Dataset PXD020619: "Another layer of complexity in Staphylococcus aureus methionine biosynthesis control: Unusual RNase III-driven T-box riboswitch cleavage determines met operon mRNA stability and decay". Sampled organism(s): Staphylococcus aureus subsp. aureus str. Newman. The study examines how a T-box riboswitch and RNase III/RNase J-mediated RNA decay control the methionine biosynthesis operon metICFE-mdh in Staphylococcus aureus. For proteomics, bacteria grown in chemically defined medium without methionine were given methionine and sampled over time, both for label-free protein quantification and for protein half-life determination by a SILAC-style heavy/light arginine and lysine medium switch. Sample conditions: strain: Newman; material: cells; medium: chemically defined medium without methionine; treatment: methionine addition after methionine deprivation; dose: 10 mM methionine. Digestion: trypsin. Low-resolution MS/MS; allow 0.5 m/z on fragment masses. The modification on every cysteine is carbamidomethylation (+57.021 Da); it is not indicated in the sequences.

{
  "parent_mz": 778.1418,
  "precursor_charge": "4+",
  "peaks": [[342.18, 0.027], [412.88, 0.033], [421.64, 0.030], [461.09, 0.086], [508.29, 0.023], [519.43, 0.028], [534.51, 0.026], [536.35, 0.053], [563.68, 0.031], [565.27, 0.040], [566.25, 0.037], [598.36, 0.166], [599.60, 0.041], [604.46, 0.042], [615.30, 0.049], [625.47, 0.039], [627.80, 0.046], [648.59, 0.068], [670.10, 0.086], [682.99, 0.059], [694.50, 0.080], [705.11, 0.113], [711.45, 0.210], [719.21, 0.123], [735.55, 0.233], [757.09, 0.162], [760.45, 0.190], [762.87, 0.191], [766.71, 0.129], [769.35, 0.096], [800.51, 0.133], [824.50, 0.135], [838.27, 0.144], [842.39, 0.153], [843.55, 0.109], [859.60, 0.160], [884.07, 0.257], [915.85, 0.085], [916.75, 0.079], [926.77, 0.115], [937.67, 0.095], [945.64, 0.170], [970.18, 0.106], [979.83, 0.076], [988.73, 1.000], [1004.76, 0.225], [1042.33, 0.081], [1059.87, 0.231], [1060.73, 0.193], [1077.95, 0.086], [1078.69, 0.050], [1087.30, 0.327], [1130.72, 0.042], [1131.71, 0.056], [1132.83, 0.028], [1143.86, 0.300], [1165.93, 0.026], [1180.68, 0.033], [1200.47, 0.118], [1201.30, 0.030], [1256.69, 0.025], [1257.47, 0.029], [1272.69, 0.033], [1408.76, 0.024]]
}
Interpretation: LEHQDR[Label:13C(6)15N(4)]IDIPELPEDAGSFLIIHQGEQ (confident, 99%)
Mods: a heavy SILAC label on R6 | Calculated mass: 3108.5392 Da | Precursor error: -0.3 ppm | Backbone bonds with an ion: 12 of 26 | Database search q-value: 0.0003 | Observed mass: 3108.538 Da
Interpreted peaks:
- 412.88: y7++
- 461.09: y4
- 508.29: b4
- 598.36: y5
- 711.45: y6
- 735.55: b12++
- 762.87: b20+++
- 800.51: b21+++
- 824.50: y7
- 838.27: b22+++
- 884.07: b23+++
- 926.77: b24+++
- 937.67: y8
- 945.64: b25+++
- 970.18: b17++
- 988.73: b26+++
- 1004.76: b18-H2O++
- 1087.30: b19++
- 1130.72: b9
- 1143.86: b20++
- 1200.47: b21++
- 1256.69: b22++
- 1408.76: b25-H2O++